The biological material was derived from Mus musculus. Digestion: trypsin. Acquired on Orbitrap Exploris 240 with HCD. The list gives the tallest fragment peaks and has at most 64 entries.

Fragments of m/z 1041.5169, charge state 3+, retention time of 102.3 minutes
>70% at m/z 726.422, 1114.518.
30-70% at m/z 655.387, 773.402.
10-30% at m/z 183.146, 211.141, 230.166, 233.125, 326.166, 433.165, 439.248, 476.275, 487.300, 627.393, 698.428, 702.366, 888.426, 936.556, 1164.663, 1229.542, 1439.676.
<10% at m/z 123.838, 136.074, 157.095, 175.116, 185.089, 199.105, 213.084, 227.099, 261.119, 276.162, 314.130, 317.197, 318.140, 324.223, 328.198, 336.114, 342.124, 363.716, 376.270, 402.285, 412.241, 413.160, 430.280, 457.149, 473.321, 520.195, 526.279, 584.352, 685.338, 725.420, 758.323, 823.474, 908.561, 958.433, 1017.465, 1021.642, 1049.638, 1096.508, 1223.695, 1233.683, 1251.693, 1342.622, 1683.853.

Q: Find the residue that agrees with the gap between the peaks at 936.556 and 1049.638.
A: The gap is 113.082, which matches leucine or isoleucine (L/I), residue mass 113.084.

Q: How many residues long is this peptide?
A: 28 residues.

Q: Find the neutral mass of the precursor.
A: By the relation M = (m/z − 1.00728) × 3, M is 3121.529 Da.

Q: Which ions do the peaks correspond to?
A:
175.116,y1
276.162,y2
476.275,y4
702.366,y6
773.402,y7
888.426,y8
1017.465,y9
1114.518,y10
1229.542,y11
1342.622,y12
1439.676,y13
317.197,b1
430.280,b2
487.300,b3
584.352,b4
655.387,b5
726.422,b6
823.474,b7
936.556,b8
1049.638,b9
1164.663,b10
1251.693,b11
1683.853,b15
685.338,y6-17
1096.508,y10-18
1233.683,b11-18
402.285,a2
627.393,a5
698.428,a6
908.561,a8
1021.642,a9
1223.695,a11
157.095,internal SP-28
183.146,internal PI-28
185.089,internal SP
199.105,internal PE-28
211.141,internal PI
213.084,internal DP
227.099,internal PE
233.125,internal PY-28
261.119,internal PY
314.130,internal PES
318.140,internal PYG
324.223,internal PII
326.166,internal DPI
336.114,internal YGD
342.124,internal DPE
413.160,internal PEDA
433.165,internal PYGD
439.248,internal PIID
457.149,internal DPED
526.279,internal PIIDS
136.074,imm. Y
230.166,tag ion

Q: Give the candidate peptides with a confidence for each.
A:
  (tmt)-SLGPAAPIIDSPYGDPIDPEDAPESITR, 99%